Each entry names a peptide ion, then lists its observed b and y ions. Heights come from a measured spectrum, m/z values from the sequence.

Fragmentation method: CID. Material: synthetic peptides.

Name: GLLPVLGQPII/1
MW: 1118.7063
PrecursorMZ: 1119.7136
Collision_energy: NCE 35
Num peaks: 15
342.239 4 y3
381.250 1 b4
470.297 5 y4
480.318 10 b5
527.319 1 y5
593.402 15 b6
640.403 12 y6
650.424 5 b7
739.471 1 y7
778.482 100 b8
836.524 66 y8
875.535 15 b9
949.608 16 y9
988.619 42 b10
1062.692 1 y10

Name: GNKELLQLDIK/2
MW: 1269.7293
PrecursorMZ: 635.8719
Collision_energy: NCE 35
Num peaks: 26
260.197 57 y2
300.167 5 b3
308.687 1 y5^2
328.192 1 b6^2
365.229 1 y6^2
375.224 12 y3
392.222 1 b7^2
429.209 15 b4
448.764 1 b8^2
486.292 1 y8^2
488.308 20 y4
506.277 3 b9^2
542.293 24 b5
550.340 40 y9^2
562.819 1 b10^2
607.361 7 y10^2
616.366 31 y5
655.377 17 b6
729.451 50 y6
783.436 10 b7
842.535 60 y7
896.520 12 b8
971.577 68 y8
1011.547 100 b9
1099.672 4 y9
1124.631 17 b10

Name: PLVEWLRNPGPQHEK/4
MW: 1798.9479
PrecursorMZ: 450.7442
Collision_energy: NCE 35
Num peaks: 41
138.410 1 y3^3
147.113 5 y1
181.096 1 y4^3
207.111 1 y3^2
211.144 19 b2
213.447 5 y5^3
264.805 1 y7^3
271.140 1 y4^2
276.155 7 y2
302.819 1 y8^3
310.213 8 b3
319.666 32 y5^2
348.177 1 y6^2
354.853 7 y9^3
392.548 2 y10^3
396.704 24 y7^2
413.214 22 y3
439.255 40 b4
454.574 1 y11^3
497.588 9 y12^3
504.785 100 b8^2
508.941 19 b13^3
530.611 98 y13^3
531.776 26 y9^2
541.273 11 y4
551.955 37 b14^3
568.306 35 y14^3
581.822 45 b10^2
588.318 17 y10^2
625.334 5 b5
638.326 76 y5
681.357 65 y11^2
694.378 8 b12^2
695.347 4 y6
738.419 4 b6
745.879 35 y12^2
792.400 2 y7
894.520 2 b7
906.443 1 y8
1008.562 1 b8
1162.637 1 b10

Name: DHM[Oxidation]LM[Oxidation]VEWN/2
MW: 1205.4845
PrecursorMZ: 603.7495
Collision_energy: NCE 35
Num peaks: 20
253.093 1 b2
257.110 1 b4^2
319.140 37 y2
330.628 1 b5^2
380.162 1 b6^2
400.129 2 b3
444.683 5 b7^2
448.183 16 y3
513.213 20 b4
537.723 67 b8^2
546.236 6 y8^2
547.251 30 y4
660.248 27 b5
694.286 7 y5
759.316 50 b6
807.371 2 y6
888.359 100 b7
954.406 1 y7
1074.438 53 b8
1091.465 1 y8

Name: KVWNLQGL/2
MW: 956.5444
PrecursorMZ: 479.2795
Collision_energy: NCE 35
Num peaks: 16
159.095 1 imm W
189.123 39 y2
228.171 18 b2
317.182 51 y3
321.192 1 b5^2
385.221 5 b6^2
413.732 17 b7^2
414.250 39 b3
430.266 23 y4
528.293 16 b4
544.309 23 y5
641.377 88 b5
730.388 48 y6
769.436 100 b6
826.457 17 b7
829.457 1 y7

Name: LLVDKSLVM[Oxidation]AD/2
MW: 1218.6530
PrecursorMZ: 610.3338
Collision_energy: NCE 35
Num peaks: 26
205.082 9 y2
227.175 29 b2
285.186 1 b5^2
326.244 10 b3
352.117 47 y3
385.245 1 b7^2
390.202 1 y7^2
434.779 1 b8^2
441.271 7 b4
451.186 30 y4
497.250 20 y9^2
508.296 36 b9^2
543.815 56 b10^2
553.792 3 y10^2
564.270 8 y5
569.366 12 b5
651.302 10 y6
656.398 9 b6
769.482 33 b7
779.397 9 y7
868.550 79 b8
894.424 40 y8
993.492 100 y9
1015.586 34 b9
1086.623 1 b10
1106.576 2 y10

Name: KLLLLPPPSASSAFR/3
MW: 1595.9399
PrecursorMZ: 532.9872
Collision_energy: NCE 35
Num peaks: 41
175.119 1 y1
197.116 1 y3^2
240.632 1 y4^2
242.186 1 b2
284.148 1 y5^2
291.223 1 b5^2
322.187 4 y2
339.749 24 b6^2
355.270 2 b3
363.182 1 y7^2
388.276 16 b7^2
393.224 7 y3
411.709 2 y8^2
436.802 8 b8^2
460.235 7 y9^2
468.354 11 b4
480.257 12 y4
480.318 12 b9^2
508.762 42 y10^2
515.837 16 b10^2
559.353 8 b11^2
565.304 9 y11^2
567.289 16 y5
581.438 100 b5
602.869 5 b12^2
621.846 2 y12^2
638.326 7 y6
638.387 7 b13^2
678.388 12 y13^2
678.491 12 b6
711.921 2 b14^2
725.358 10 y7
734.930 2 y14^2
775.544 1 b7
822.410 10 y8
872.597 1 b8
919.463 3 y9
959.629 1 b9
1016.516 1 y10
1030.666 1 b10
1129.600 1 y11

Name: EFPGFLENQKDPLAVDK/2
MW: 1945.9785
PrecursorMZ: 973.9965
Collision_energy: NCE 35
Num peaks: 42
277.118 1 b2
361.208 3 y3
374.171 1 b3
431.193 1 b4
432.245 5 y4
443.256 1 y8^2
507.285 1 y9^2
545.329 2 y5
564.306 1 y10^2
578.261 1 b5
642.382 55 y6
653.309 1 b11^2
685.370 2 y12^2
691.345 2 b6
701.836 1 b12^2
757.409 7 y7
758.378 5 b13^2
758.904 5 y13^2
787.415 5 y14^2
793.896 2 b14^2
820.388 2 b7
835.941 100 y15^2
843.430 4 b15^2
885.504 6 y8
900.944 5 b16^2
934.430 1 b8
1013.563 3 y9
1062.489 2 b9
1127.605 8 y10
1190.584 2 b10
1256.648 7 y11
1305.611 25 b11
1369.732 6 y12
1402.664 1 b12
1515.748 2 b13
1516.801 3 y13
1573.822 2 y14
1586.785 3 b14
1670.875 1 y15
1685.853 3 b15
1800.880 1 b16
1817.943 1 y16

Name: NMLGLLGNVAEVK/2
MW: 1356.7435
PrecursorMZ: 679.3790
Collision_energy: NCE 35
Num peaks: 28
246.091 16 b2
246.181 16 y2
330.190 1 y6^2
359.175 16 b3
375.224 25 y3
415.243 1 y8^2
416.196 8 b4
446.261 13 y4
471.785 1 y9^2
500.295 1 y10^2
529.280 20 b5
545.329 12 y5
556.837 19 y11^2
622.358 3 y12^2
642.364 46 b6
659.372 19 y6
699.386 3 b7
716.394 100 y7
813.429 1 b8
829.478 46 y8
912.497 14 b9
942.562 12 y9
983.534 30 b10
999.583 45 y10
1112.577 38 b11
1112.667 38 y11
1211.645 20 b12
1243.708 1 y12

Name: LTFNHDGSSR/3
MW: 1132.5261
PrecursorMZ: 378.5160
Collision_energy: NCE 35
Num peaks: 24
131.579 1 y2^2
175.095 1 y3^2
175.119 1 y1
203.606 1 y4^2
215.139 12 b2
261.119 1 y5^2
262.151 1 y2
307.158 1 b5^2
329.649 2 y6^2
349.183 1 y3
362.207 1 b3
364.672 1 b6^2
386.670 2 y7^2
406.204 2 y4
436.698 1 b8^2
460.204 100 y8^2
476.250 1 b4
480.215 1 b9^2
510.728 40 y9^2
521.231 2 y5
613.309 1 b5
658.290 1 y6
772.333 1 y7
785.358 1 b7

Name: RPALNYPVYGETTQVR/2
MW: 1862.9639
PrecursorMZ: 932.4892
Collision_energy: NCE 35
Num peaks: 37
274.187 1 y2
325.198 3 b3
402.246 5 y3
438.282 3 b4
456.259 10 b8^2
477.238 4 y8^2
503.294 10 y4
552.325 18 b5
566.301 5 b10^2
604.341 88 y5
630.822 1 b11^2
681.346 8 b12^2
713.852 12 y12^2
715.389 38 b6
731.870 5 b13^2
733.384 9 y6
770.394 9 y13^2
790.405 19 y7
812.441 15 b7
845.433 13 b15^2
854.439 4 y15^2
911.510 81 b8
953.469 9 y8
1052.537 4 y9
1074.573 28 b9
1131.595 15 b10
1149.590 78 y10
1260.637 100 b11
1312.653 26 y11
1361.685 12 b12
1426.696 11 y12
1462.733 9 b13
1539.780 10 y13
1590.791 8 b14
1610.817 12 y14
1689.859 18 b15
1707.870 26 y15